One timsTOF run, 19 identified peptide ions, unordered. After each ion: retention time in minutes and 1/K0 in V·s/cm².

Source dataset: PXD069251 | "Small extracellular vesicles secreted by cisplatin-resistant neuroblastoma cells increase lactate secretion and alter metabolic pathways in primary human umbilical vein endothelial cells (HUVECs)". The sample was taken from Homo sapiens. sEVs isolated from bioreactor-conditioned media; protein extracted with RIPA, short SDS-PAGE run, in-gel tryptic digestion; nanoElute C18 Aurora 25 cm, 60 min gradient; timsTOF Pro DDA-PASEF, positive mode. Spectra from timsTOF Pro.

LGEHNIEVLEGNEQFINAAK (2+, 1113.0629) RT 38.1 min; 1/K0 = 1.237
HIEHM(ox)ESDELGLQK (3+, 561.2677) RT 12.8 min; 1/K0 = 0.831
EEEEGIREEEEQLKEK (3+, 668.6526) RT 17.5 min; 1/K0 = 0.897
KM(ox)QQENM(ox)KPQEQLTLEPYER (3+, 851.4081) RT 19.9 min; 1/K0 = 0.939
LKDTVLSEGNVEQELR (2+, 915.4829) RT 28.6 min; 1/K0 = 1.094
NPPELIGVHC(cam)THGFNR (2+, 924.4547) RT 21.3 min; 1/K0 = 1.140
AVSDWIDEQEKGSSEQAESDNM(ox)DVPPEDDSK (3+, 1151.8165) RT 28.6 min; 1/K0 = 1.028
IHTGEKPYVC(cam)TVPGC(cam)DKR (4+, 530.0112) RT 12.5 min; 1/K0 = 0.840
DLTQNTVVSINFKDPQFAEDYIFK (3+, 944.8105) RT 51.3 min; 1/K0 = 0.996
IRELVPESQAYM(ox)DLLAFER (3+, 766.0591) RT 45.6 min; 1/K0 = 0.887
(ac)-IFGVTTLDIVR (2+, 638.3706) RT 57.5 min; 1/K0 = 0.962
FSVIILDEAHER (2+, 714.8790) RT 33.7 min; 1/K0 = 1.031
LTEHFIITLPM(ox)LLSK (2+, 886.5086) RT 49.6 min; 1/K0 = 1.127
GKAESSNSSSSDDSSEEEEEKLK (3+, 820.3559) RT 9.8 min; 1/K0 = 0.978
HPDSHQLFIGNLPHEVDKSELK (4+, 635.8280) RT 27.1 min; 1/K0 = 0.895
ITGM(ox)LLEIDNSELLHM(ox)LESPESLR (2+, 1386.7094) RT 50.4 min; 1/K0 = 1.384
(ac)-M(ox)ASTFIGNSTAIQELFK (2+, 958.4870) RT 54.8 min; 1/K0 = 1.137
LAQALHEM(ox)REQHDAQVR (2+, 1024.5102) RT 9.8 min; 1/K0 = 1.185
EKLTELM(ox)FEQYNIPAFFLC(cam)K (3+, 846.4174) RT 52.8 min; 1/K0 = 0.958